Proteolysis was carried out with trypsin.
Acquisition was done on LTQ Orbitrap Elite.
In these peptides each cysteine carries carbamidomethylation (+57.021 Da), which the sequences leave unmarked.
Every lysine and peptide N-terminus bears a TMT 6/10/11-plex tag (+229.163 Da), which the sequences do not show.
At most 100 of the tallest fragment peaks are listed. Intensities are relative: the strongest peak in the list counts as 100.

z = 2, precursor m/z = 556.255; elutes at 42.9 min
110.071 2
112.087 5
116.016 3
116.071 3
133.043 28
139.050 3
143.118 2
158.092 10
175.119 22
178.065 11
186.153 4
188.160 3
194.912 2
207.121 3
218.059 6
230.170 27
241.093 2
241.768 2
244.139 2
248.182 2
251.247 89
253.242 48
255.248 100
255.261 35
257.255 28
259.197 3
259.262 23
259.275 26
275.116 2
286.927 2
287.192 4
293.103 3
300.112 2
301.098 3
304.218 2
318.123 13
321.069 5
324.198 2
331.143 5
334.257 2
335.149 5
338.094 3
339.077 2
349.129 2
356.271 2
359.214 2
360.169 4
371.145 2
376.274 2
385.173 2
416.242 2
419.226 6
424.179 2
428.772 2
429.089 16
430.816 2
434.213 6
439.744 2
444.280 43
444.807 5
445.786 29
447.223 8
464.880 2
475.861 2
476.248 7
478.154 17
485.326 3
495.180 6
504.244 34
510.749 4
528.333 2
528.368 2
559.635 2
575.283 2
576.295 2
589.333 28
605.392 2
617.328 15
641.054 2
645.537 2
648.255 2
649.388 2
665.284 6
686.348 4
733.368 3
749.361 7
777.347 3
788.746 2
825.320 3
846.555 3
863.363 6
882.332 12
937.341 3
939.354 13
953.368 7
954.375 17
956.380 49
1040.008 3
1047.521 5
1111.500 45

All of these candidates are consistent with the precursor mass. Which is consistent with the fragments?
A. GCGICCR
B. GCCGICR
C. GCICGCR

A, that is, GCGICCR. How many b and y ions match? 9 for A, 7 for B and 7 for C.

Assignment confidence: confident, 99%
Annotated peaks:
ion	m/z
immonium R-NH3	112.087
immonium C(cam)	133.043
y1-NH3	158.092
y1	175.119
tag ion	230.170
a1	259.197
b1	287.192
y2-NH3	318.123
y2	335.149
a2	419.226
b2	447.223
a3	476.248
y3-NH3	478.154
y3	495.180
b3	504.244
a4	589.333
b4	617.328
y5-NH3	648.255
y5	665.284
y6	825.320
p	1111.500